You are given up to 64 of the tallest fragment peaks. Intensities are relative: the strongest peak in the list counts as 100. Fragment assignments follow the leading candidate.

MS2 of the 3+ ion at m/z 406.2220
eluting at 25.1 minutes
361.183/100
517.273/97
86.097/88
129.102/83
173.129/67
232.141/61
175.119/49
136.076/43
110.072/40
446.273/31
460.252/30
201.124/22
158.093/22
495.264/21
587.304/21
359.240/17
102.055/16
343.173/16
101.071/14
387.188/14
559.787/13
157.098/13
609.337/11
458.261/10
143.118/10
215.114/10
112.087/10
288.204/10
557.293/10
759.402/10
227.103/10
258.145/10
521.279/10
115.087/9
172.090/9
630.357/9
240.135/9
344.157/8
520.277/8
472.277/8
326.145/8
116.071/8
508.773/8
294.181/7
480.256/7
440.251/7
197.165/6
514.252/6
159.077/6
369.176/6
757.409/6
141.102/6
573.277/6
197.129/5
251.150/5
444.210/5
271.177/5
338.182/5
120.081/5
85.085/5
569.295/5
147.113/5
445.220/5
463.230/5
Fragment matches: 175.119 (y1 +R), 232.141 (y2 +G), 361.183 (y3 +E), 460.252 (y4 +V), 517.273 (y5 +G), 630.357 (y6 +L), 759.402 (y7 +E), 508.773 (y9²⁺ +KE), 201.124 (b2 +TV), 458.261 (b4 +KE), 587.304 (b5 +E), 757.409 (b7 +LG), 158.093 (y1-NH3), 215.114 (y2-NH3), 343.173 (y3-H2O), 344.157 (y3-NH3), 172.090 (y3-H2O²⁺), 440.251 (b4-H2O), 569.295 (b5-H2O), 173.129 (a2), 129.102 (internal-GV-CO), 157.098 (internal-GV), 240.135 (internal-KE-H2O), 258.145 (internal-KE), 369.176 (internal-KEE-H2O), 387.188 (internal-KEE), 86.097 (Imm-L/I), 102.055 (Imm-E), 112.087 (Imm-R-NH3)
Proposed sequence: TVKEELGVEGR
P(correct): 99%
Chemical formula: C51H89N15O19 | Explained intensity: 68%

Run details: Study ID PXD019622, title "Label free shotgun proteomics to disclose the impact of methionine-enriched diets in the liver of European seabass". The biological source of the sample is Dicentrarchus labrax. Enzymatic digestion was performed using trypsin. The experiment used Q Exactive as its mass spectrometer.